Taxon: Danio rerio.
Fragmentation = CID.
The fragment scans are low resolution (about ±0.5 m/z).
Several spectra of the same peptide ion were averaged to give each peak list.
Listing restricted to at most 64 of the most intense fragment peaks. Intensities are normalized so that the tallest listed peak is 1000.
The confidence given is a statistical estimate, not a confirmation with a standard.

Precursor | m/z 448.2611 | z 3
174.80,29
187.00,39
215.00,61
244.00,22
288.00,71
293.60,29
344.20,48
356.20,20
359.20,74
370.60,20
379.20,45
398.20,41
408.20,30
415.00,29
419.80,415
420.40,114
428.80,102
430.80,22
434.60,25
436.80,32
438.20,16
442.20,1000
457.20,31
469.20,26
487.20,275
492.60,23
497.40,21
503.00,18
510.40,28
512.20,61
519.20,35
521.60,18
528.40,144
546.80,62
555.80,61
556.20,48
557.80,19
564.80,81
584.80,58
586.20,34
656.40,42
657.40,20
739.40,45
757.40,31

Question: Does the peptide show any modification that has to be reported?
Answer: No, nothing to report.

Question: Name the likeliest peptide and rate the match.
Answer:
#1 TIELAGATVQAIR, 0.99

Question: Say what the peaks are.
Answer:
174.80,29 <n/a>
187.00,39 <n/a>
215.00,61 <b2>
244.00,22 <n/a>
288.00,71 <n/a>
293.60,29 <n/a>
344.20,48 <n/a>
356.20,20 <n/a>
359.20,74 <y3>
370.60,20 <n/a>
379.20,45 <n/a>
398.20,41 <n/a>
408.20,30 <y8(2+)>
415.00,29 <n/a>
419.80,415 <b9-18(2+)>
420.40,114 <n/a>
428.80,102 <b9(2+)>
430.80,22 <n/a>
434.60,25 <n/a>
436.80,32 <n/a>
438.20,16 <n/a>
442.20,1000 <prec-18(3+)>
457.20,31 <b4>
469.20,26 <n/a>
487.20,275 <y4>
492.60,23 <n/a>
497.40,21 <n/a>
503.00,18 <n/a>
510.40,28 <n/a>
512.20,61 <n/a>
519.20,35 <n/a>
521.60,18 <n/a>
528.40,144 <b11(2+) or b5>
546.80,62 <n/a>
555.80,61 <n/a>
556.20,48 <n/a>
557.80,19 <n/a>
564.80,81 <y11(2+)>
584.80,58 <b12(2+)>
586.20,34 <y5>
656.40,42 <b7>
657.40,20 <b7 13C>
739.40,45 <n/a>
757.40,31 <b8>

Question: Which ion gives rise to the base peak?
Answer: The peak at m/z 442.20 is the ion prec-18(3+), which here means the whole peptide after loss of water.

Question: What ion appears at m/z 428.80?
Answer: For m/z 428.80, the assignment is b9(2+): the first 9 residues (TIELAGATV), charge 2+.

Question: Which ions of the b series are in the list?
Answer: b2, b4, b7, b8, b9 and b12.